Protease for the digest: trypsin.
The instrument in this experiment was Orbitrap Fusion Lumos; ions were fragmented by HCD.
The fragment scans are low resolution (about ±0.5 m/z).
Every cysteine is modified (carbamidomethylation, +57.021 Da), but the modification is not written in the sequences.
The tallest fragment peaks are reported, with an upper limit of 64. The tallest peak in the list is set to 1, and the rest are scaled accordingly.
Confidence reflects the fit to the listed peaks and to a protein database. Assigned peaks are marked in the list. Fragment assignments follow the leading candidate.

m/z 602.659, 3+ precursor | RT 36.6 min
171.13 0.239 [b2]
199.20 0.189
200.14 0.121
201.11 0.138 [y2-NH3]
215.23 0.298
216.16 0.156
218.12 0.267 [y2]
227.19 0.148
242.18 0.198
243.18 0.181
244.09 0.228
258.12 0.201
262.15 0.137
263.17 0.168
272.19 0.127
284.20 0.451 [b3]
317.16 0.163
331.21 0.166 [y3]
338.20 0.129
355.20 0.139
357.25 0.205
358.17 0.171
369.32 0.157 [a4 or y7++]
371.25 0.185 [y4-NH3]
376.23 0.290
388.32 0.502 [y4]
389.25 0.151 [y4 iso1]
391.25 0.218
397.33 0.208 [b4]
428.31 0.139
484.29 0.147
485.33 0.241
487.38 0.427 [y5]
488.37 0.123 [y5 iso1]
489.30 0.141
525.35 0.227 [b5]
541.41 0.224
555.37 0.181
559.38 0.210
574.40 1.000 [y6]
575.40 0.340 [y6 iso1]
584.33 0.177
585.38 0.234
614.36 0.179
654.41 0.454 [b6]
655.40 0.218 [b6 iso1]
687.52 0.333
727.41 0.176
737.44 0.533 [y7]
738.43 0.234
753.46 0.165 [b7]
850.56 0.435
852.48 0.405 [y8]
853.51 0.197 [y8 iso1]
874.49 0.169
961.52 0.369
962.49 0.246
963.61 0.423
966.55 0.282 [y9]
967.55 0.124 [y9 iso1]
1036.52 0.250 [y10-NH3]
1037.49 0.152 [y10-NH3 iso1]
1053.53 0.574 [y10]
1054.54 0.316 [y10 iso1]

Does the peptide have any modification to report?
No modifications to list.

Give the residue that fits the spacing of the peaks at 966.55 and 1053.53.
The gap comes to 86.98. The residue that fits is serine (S), residue mass 87.03.

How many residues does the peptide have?
17 residues long.

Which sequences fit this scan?
VAIIQEVSNDYSVGLAK (0.99)

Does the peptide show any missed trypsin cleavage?
No, none.

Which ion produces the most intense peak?
m/z 574.40 is labelled y6, which refers to the last 6 residues (SVGLAK), charge 1+.